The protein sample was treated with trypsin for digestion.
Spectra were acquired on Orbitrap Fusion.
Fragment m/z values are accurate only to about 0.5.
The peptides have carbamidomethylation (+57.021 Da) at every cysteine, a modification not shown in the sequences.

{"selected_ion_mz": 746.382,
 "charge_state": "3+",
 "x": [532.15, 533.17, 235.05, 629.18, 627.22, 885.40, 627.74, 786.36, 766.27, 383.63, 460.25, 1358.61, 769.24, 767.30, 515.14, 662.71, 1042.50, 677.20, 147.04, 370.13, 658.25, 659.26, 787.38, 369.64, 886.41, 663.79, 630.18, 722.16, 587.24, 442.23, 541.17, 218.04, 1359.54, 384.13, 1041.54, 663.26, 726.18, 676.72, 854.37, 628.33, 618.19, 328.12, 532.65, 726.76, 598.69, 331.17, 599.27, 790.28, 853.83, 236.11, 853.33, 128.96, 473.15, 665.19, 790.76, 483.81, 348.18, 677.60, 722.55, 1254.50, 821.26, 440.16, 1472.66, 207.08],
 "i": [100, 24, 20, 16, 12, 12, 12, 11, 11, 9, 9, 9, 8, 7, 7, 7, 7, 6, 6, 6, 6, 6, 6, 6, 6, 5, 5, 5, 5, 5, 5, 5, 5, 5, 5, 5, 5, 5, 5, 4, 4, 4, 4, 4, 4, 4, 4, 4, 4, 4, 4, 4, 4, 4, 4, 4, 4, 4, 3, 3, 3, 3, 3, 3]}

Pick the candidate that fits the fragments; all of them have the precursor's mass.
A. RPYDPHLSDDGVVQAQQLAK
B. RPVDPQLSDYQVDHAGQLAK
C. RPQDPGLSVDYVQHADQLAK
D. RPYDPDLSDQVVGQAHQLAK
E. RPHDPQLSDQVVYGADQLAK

Choice A (RPYDPHLSDDGVVQAQQLAK). b and y ions that find a matching peak: 22 for A, 6 for B, 5 for C, 10 for D and 4 for E.

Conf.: very strong, 99%
Marked peaks: 147.04 is y1 | 218.04 is y2 | 331.17 is y3 | 383.63 is b6++ | 440.16 is b7++ | 442.23 is y4-NH3 | 515.14 is b4-NH3 | 532.15 is b4 | 541.17 is b9++ | 587.24 is y5 | 598.69 is b10++ | 618.19 is b11-H2O++ | 627.22 is b11++ or y12-H2O++ | 629.18 is b5 | 630.18 is b5 M+1 | 658.25 is y6 | 676.72 is b12++ | 726.18 is b13++ | 766.27 is b6 | 767.30 is b6 M+1 | 769.24 is y7-NH3 | 786.36 is y7 | 787.38 is y7 M+1 | 790.28 is b14++ | 853.33 is y16++ | 885.40 is y8 | 886.41 is y8 M+1 | 1041.54 is y10 | 1254.50 is y12-NH3 | 1358.61 is y13 | 1359.54 is y13 M+1